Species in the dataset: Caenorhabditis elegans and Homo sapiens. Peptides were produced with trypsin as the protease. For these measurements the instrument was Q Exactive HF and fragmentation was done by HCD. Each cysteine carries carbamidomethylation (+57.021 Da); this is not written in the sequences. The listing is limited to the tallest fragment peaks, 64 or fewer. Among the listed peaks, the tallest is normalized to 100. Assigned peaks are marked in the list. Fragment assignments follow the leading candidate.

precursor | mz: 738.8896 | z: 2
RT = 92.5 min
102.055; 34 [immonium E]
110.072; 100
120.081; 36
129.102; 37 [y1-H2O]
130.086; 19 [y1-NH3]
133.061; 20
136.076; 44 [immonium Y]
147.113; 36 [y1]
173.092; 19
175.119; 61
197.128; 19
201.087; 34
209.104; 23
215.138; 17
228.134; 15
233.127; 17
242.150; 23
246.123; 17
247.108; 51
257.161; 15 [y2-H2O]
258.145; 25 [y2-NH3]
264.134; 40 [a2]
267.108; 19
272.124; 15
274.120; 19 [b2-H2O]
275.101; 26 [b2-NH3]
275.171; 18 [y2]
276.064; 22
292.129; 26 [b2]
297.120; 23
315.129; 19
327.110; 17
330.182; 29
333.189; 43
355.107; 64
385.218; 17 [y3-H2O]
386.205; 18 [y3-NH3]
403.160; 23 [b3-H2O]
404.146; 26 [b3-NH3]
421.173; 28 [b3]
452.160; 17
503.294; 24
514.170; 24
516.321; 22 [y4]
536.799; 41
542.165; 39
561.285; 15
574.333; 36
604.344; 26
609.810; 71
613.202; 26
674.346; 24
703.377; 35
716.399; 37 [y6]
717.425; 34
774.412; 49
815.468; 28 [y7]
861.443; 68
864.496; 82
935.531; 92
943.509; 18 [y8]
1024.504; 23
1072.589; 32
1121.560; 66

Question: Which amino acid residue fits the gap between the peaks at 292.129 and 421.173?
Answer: The distance between the peaks is 129.044, which fits the residue mass of glutamate (E), 129.043.

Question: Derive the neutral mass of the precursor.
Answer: The neutral mass is 1475.765 Da, from (m/z − 1.00728) × 2.

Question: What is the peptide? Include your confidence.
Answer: QYEIQVAELQQK - 0.99
Probable co-eluting peptide: DCEHAFINTLTR, 2+, precursor 738.85. Ions: 175.12 is y1; 276.06 is b2; 542.17 is b4; 604.34 is y5; 613.20 is b5; 717.43 is y6; 864.50 is y7; 935.53 is y8; 1072.59 is y9